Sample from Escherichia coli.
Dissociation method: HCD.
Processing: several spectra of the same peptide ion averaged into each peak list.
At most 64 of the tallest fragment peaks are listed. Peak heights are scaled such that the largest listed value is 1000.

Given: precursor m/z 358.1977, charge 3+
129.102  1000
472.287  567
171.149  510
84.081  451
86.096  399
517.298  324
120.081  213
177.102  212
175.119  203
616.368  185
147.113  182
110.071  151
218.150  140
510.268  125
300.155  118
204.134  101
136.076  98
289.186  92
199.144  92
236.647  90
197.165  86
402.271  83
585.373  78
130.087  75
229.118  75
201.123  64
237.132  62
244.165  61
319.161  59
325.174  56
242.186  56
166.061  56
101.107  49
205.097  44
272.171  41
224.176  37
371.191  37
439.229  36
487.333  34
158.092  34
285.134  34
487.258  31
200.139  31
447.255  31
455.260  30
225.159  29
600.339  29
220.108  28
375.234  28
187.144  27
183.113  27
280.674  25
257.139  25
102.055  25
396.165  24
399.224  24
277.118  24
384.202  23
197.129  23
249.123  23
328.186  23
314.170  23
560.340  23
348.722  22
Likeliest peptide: VHFEIKDGK, 0.99
Elemental formula: C49H77N13O14 | Monoisotopic mass: 1071.5713 Da | Intensity explained: 42% | Cleavages seen: 8 of 8 | From protein: Oligopeptide transport ATP-binding protein OppF (oppF, P77737) | Protein's organism: Escherichia coli | Stretches of unproven order: none
Labelled peaks:
129.102  1000 "y1-H2O"
472.287  567 "unknown"
171.149  510 "unknown"
84.081  451 "imm. K-NH3"
86.096  399 "imm. L/I"
517.298  324 "unknown"
120.081  213 "imm. F"
177.102  212 "unknown"
175.119  203 "unknown"
616.368  185 "unknown"
147.113  182 "y1"
110.071  151 "imm. H"
218.150  140 "unknown"
510.268  125 "unknown"
300.155  118 "unknown"
204.134  101 "y2"
136.076  98 "unknown"
289.186  92 "unknown"
199.144  92 "unknown"
236.647  90 "unknown"
197.165  86 "unknown"
402.271  83 "unknown"
585.373  78 "unknown"
130.087  75 "y1-NH3"
229.118  75 "unknown"
201.123  64 "unknown"
237.132  62 "b2"
244.165  61 "unknown"
319.161  59 "y3"
325.174  56 "y8 3+"
242.186  56 "unknown"
166.061  56 "unknown"
101.107  49 "imm. K"
205.097  44 "unknown"
272.171  41 "unknown"
224.176  37 "unknown"
371.191  37 "unknown"
439.229  36 "unknown"
487.333  34 "unknown"
158.092  34 "unknown"
285.134  34 "unknown"
487.258  31 "y8 2+"
200.139  31 "unknown"
447.255  31 "y4"
455.260  30 "unknown"
225.159  29 "unknown"
600.339  29 "unknown"
220.108  28 "unknown"
375.234  28 "unknown"
187.144  27 "unknown"
183.113  27 "unknown"
280.674  25 "y5 2+"
257.139  25 "unknown"
102.055  25 "imm. E"
396.165  24 "unknown"
399.224  24 "unknown"
277.118  24 "unknown"
384.202  23 "b3"
197.129  23 "unknown"
249.123  23 "unknown"
328.186  23 "unknown"
314.170  23 "unknown"
560.340  23 "y5"
348.722  22 "unknown"